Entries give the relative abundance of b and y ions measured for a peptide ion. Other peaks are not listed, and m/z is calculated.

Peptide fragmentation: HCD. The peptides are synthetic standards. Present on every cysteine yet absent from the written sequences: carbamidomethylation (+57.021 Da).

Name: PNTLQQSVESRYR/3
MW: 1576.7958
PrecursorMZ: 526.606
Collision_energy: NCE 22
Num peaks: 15
175.119 3 y1
212.103 45 b2
291.161 13 y4++
313.151 18 b3
355.683 2 y5++
405.217 2 y6++
426.235 5 b4
448.733 5 y7++
512.762 21 y8++
554.293 3 b5
576.791 45 y9++
633.333 36 y10++
682.352 2 b6
683.857 100 y11++
740.879 67 y12++

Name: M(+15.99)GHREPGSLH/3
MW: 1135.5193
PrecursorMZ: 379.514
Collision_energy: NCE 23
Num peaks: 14
156.077 100 y1
249.616 5 b4++
255.637 12 y5++
269.161 6 y2
314.137 14 b5++
356.193 5 y3
398.209 11 y7++
413.214 12 y4
434.690 11 b8++
466.738 33 y8++
491.232 5 b9++
495.249 63 y9++
510.267 28 y5
639.310 4 y6

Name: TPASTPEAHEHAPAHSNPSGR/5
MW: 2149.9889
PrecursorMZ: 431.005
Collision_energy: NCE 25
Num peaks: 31
199.108 9 b2
208.616 11 y4++
232.140 3 y2
308.155 2 y9+++
319.172 6 y3
331.834 2 y10+++
357.177 4 b4
377.520 2 y11+++
377.683 5 y7++
386.844 2 b11+++
413.202 100 y8++
416.225 22 y4
458.225 5 b5
461.728 21 y9++
466.220 5 y13+++
466.553 5 b14+++
489.899 16 y14+++
497.247 4 y10++
512.239 7 b15+++
530.268 4 y5
532.914 7 y15+++
541.250 4 b16+++
555.277 3 b6
565.265 25 y16+++
579.264 3 b17+++
579.762 3 b11++
598.947 6 y17+++
617.300 5 y6
627.958 3 y18+++
630.297 4 y12++
699.326 2 b14++

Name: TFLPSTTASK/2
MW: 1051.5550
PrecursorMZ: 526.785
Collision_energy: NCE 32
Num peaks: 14
147.113 1 y1
234.145 2 y2
249.123 87 b2
305.182 3 y3
346.185 25 y7++
362.207 5 b3
402.727 7 y8++
406.230 4 y4
507.277 5 y5
594.309 9 y6
647.340 1 b6
691.362 100 y7
804.446 27 y8
951.515 1 y9

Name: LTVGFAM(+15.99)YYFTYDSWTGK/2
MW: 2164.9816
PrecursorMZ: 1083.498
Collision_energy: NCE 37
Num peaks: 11
147.113 30 y1
204.134 40 y2
215.139 61 b2
305.182 100 y3
491.261 48 y4
578.293 68 y5
693.320 38 y6
856.384 29 y7
957.431 42 y8
1104.500 29 y9
1267.563 12 y10